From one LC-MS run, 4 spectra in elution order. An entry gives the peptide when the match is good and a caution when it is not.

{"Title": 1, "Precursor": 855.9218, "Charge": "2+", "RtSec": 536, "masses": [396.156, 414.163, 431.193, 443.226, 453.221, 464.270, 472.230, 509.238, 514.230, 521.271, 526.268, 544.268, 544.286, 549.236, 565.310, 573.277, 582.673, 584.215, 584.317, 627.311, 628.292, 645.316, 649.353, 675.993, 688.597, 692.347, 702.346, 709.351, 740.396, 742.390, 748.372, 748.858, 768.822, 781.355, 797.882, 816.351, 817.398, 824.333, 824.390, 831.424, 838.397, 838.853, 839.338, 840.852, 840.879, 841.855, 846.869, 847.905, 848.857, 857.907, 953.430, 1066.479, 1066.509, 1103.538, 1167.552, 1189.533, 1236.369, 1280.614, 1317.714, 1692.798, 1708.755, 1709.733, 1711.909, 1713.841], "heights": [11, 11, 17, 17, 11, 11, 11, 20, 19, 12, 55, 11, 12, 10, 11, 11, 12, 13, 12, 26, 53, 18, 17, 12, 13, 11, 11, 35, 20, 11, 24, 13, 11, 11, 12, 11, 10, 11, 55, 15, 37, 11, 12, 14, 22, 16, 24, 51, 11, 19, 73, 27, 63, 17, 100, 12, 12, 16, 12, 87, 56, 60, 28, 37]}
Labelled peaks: 565.310 = y5; 709.351 = y7; 824.390 = y8; 953.430 = y9; 1066.509 = y10; 1167.552 = y11; 748.372 = y14++; 431.193 = b4; 544.268 = b5; 645.316 = b6; 414.163 = b4-NH3; 526.268 = b5-H2O; 627.311 = b6-H2O; 628.292 = b6-NH3; 740.396 = b7-H2O; 443.226 = internal-NNTL
Assignment: TNNTLTIEDSGIGM[Oxidation]TK
Confidence: 99%
Next best: none found
Molecular formula: C69H119N19O29S | Bonds covered: 8 of 15 | Protein match: Heat shock protein 90, putative (HSP90, A0A0Y9VY91)

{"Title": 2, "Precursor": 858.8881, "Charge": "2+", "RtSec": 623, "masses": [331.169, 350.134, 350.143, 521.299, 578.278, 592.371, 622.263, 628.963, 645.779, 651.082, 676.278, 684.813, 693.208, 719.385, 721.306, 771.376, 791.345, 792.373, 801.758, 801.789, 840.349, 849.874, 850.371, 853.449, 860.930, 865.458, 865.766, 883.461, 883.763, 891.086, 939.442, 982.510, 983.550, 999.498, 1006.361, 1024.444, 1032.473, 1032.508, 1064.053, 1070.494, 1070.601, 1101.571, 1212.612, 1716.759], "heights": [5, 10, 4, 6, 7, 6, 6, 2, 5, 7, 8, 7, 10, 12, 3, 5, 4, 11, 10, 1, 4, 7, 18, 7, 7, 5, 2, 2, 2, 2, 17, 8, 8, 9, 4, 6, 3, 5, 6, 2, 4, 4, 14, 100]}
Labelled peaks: 578.278 = y5; 792.373 = y7; 939.442 = y8; 350.134 = b3; 1024.444 = b8; 676.278 = y6-NH3; 849.874 = parent-H2O++; 850.371 = parent-NH3++; 1716.759 = parent
Assignment: SFDYHQFVDETNSK
Confidence: 90%
Next best: none found
Molecular formula: C76H105N19O27 | Bonds covered: 5 of 13

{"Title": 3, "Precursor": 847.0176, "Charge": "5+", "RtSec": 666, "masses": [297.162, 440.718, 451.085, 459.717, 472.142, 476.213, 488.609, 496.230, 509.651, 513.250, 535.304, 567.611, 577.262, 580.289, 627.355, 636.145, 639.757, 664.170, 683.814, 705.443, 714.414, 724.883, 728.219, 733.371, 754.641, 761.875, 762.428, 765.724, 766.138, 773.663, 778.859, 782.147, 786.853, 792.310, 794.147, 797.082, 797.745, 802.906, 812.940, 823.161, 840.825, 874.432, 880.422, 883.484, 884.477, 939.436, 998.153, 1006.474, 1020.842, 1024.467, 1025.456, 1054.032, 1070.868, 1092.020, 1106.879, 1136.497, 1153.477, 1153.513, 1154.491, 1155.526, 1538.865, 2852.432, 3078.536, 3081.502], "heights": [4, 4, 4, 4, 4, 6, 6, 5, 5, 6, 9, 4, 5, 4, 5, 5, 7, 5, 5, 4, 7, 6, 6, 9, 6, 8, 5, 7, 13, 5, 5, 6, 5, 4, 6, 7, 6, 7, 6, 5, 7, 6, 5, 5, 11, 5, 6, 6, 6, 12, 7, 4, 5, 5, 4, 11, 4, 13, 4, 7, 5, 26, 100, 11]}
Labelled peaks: 874.432 = y8; 2852.432 = y27; 3078.536 = y29; 535.304 = b5; 880.422 = b8; 440.718 = b8++; 1024.467 = b10; 1153.513 = b11; 577.262 = b11++; 786.853 = y15-NH3++; 733.371 = b7-H2O; 1006.474 = b10-H2O; 1136.497 = b11-NH3
Assignment: AQVHVSEEGSEPEGM[Oxidation]LQLLGPRPALPEGTDDTAKEDAANR
Confidence: 60%
Next best: none found

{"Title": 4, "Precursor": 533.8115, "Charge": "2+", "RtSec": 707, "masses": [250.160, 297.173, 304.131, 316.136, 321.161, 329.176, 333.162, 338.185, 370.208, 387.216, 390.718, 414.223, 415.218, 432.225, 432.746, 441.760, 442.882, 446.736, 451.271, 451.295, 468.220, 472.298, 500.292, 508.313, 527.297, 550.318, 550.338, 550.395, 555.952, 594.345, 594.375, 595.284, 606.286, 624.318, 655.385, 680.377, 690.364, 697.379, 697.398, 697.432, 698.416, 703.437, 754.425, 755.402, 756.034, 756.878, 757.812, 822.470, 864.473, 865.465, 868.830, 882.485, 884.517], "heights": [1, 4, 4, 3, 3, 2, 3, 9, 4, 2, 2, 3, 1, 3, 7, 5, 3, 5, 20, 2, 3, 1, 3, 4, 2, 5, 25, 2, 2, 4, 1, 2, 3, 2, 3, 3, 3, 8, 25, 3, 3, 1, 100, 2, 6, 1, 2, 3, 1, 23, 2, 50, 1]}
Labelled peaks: 338.185 = y2; 451.271 = y3; 550.338 = y4; 697.398 = y5; 754.425 = y6; 882.485 = y7; 370.208 = b4; 321.161 = y2-NH3; 680.377 = y5-NH3; 865.465 = y7-NH3; 432.225 = internal-QGFV
Assignment: ALQGFVIYR
Confidence: 99%
Next best: none found
Molecular formula: C51H79N13O12 | Bonds covered: 6 of 8 | Protein match: Ribosomal protein L15 (PBK173_000137100, A0A0Y9VRK7)

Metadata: The protease here was trypsin.